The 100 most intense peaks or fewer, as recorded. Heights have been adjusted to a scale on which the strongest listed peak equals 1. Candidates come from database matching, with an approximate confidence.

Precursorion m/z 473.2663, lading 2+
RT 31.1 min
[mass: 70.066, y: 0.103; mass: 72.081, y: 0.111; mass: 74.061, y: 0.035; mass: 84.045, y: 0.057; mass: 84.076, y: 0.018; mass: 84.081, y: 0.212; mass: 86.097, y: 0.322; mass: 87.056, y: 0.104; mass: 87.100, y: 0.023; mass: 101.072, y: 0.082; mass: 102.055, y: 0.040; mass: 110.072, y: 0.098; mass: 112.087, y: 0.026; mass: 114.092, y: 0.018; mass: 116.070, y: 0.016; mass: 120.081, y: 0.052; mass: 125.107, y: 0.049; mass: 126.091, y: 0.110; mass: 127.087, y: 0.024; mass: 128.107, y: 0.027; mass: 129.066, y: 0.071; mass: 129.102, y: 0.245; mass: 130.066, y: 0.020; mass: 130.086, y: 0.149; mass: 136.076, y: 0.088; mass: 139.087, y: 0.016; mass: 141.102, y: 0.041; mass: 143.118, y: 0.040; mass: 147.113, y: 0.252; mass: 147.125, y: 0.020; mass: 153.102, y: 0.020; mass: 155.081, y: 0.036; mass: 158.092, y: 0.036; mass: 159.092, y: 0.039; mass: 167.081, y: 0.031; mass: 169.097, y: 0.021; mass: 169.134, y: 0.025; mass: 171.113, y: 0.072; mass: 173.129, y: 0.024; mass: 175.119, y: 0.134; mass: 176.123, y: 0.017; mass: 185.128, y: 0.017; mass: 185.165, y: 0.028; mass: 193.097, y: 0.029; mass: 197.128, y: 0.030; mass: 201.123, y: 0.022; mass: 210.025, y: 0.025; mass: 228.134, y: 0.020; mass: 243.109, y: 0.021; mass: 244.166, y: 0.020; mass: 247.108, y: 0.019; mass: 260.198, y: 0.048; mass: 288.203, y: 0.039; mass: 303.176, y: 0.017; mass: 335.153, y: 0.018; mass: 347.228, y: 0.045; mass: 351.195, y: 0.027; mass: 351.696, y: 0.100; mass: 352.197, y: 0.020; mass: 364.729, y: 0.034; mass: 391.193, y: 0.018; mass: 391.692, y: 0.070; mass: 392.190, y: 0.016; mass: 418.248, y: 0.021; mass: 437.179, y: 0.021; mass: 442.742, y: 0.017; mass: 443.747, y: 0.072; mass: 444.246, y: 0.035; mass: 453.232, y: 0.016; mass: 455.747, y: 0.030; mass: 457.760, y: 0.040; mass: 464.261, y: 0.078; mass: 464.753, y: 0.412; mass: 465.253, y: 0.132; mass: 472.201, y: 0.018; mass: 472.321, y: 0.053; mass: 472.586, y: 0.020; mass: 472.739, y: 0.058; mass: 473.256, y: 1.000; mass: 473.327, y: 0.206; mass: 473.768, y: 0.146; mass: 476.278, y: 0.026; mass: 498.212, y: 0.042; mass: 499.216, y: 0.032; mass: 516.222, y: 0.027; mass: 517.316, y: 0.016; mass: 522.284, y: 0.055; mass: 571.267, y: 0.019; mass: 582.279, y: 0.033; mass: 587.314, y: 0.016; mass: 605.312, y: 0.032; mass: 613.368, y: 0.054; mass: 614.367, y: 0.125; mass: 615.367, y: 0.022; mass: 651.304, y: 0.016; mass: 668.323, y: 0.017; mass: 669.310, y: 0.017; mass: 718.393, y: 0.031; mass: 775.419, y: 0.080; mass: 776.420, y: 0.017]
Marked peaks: 147.113 [y1+ +K], 260.198 [y2+ +L], 347.228 [y3+ +S], 476.278 [y4+ +E], 605.312 [y5+ +E], 718.393 [y6+ +I], 775.419 [y7+ +G], 171.113 [b1+ +[Acetyl]-K], 228.134 [b2+ +G], 129.102 [y1-H2O+], 130.086 [y1-NH3+], 587.314 [y5-H2O+], 351.195 [y6-NH3++], 453.232 [b4-NH3+], 582.279 [b5-NH3+], 668.323 [b6-H2O+], 669.310 [b6-NH3+], 335.153 [b6-NH3++], 143.118 [a1+], 464.261 [prec-H2O++], 464.753 [prec-NH3++], 84.045 [imm. E-H2O], 84.081 [imm. K-NH3], 86.097 [imm. L/I], 102.055 [imm. E], 87.100 [imm. L/I iso1], 465.253 [prec-NH3++ iso1], 776.420 [y7+ iso1]
Peptide call: [Acetyl]-KGIEESLK
Assignment confidence: 0.90
Formula: C41H72N10O15 | Precursor mass error: +0.2 ppm | Matched intensity: 37% | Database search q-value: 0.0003 | Protein: Hydroxyacyl-coenzyme A dehydrogenase, mitochondrial (Hadh, Q61425) | Measured neutral mass: 944.518 Da | Stretches of unproven order: none

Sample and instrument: The sample comes from Mus musculus. Sample details: strain: C57BL/6; material: jejunum enterocytes. The proteins were cleaved with trypsin. Frag. method: HCD.